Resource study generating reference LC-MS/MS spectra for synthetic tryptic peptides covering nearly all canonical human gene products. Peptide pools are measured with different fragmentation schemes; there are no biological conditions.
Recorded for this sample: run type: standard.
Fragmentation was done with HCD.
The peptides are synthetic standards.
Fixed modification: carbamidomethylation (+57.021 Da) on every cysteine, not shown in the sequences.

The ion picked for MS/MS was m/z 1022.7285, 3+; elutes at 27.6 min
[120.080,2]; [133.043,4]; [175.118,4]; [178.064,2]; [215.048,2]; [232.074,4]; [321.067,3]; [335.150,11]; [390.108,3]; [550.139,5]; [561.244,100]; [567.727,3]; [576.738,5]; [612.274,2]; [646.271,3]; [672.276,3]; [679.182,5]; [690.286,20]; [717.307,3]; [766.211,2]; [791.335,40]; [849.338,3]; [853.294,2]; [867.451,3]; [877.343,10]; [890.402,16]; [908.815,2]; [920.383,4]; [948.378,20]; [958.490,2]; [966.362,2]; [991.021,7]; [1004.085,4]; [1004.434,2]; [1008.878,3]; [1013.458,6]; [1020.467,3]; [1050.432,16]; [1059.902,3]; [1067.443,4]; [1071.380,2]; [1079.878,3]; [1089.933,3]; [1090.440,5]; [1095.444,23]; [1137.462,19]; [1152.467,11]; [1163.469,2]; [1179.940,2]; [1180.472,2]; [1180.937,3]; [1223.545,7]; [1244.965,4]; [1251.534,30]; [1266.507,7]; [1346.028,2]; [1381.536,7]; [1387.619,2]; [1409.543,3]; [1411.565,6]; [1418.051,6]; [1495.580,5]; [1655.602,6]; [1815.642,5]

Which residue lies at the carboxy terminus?
That is arginine (R).

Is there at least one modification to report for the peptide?
No, nothing to report.

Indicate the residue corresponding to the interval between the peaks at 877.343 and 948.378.
The spacing comes out at 71.035. That corresponds to alanine (A), residue mass 71.037.

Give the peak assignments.
* 175.118 = y1+
* 335.150 = y2+
* 561.244 = y4+
* 690.286 = y5+
* 791.335 = y6+
* 890.402 = y7+
* 1050.432 = y8+
* 1137.462 = y9+
* 1266.507 = y10+
* 1381.536 = y11+
* 1495.580 = y12+
* 1655.602 = y13+
* 1815.642 = y14+
* 1059.902 = y17++
* 1346.028 = y23++
* 1418.051 = y25++
* 232.074 = b2+
* 646.271 = b7+
* 877.343 = b9+
* 948.378 = b10+
* 1095.444 = b11+
* 1152.467 = b12+
* 576.738 = b12++
* 1251.534 = b13+
* 1411.565 = b14+
* 1008.878 = b19++
* 672.276 = y5-H2O+
* 1409.543 = y25-NH3++
* 567.727 = b12-H2O++
* 1079.878 = b20-H2O++
* 1179.940 = b22-H2O++
* 1244.965 = b23-NH3++
* 920.383 = a10+
* 1067.443 = a11+
* 1223.545 = a13+
* 321.067 = int. CC
* 390.108 = int. CND
* 550.139 = int. CCND
* 120.080 = immonium F
* 133.043 = immonium C(cam)

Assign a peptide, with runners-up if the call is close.
1. ACGSGGRCAAFGVCCNDESCVTEPECR (prob. 0.99)

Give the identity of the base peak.
The peak at m/z 561.244 comes from y4+, that is, the last 4 residues (PECR), charge 1+.

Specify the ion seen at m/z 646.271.
The annotation at m/z 646.271 is b7+, which stands for the first 7 residues (ACGSGGR), charge 1+.

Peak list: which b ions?
b2, b7, b9, b10, b11, b12, b13, b14 and b19.